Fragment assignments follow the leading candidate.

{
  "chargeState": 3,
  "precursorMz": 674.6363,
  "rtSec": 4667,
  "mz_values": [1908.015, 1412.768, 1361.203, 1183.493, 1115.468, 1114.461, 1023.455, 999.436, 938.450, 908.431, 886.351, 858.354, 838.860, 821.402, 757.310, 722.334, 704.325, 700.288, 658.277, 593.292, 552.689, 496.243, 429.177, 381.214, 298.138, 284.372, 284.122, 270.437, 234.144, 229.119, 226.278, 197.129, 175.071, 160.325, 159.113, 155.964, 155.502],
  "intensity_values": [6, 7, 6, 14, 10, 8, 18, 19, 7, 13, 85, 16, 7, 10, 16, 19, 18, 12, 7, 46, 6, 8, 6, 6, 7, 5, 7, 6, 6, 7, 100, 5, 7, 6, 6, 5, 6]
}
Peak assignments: int ID 229.119, y2 234.144, y3 381.214, y4 496.243, y5 593.292, b6 700.288, y6-H2O 704.325, y6 722.334, b7 757.310, y7 821.402, a8 858.354, b8 886.351, y8 908.431, b9 999.436, y9 1023.455, b10 1114.461, b10 isotope 1115.468, b11-H2O 1183.493
Hits: {"(+42.01)-ADGREEGEIDSVEPDFSK": "very high, 99%"}
Chemical formula: C84H128N22O36
Backbone bonds with an ion: 11 of 17
Species: Chlamydomonas reinhardtii
Measured neutral mass: 2020.887 Da

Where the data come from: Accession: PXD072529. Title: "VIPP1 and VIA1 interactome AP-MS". Organisms in this study: Synechocystis sp. PCC 6803 and Chlamydomonas reinhardtii. Sample conditions: extract: co-immunoprecipitation eluate, in-gel trypsin digest. The sample was digested using trypsin. For these spectra the fragmentation method was HCD.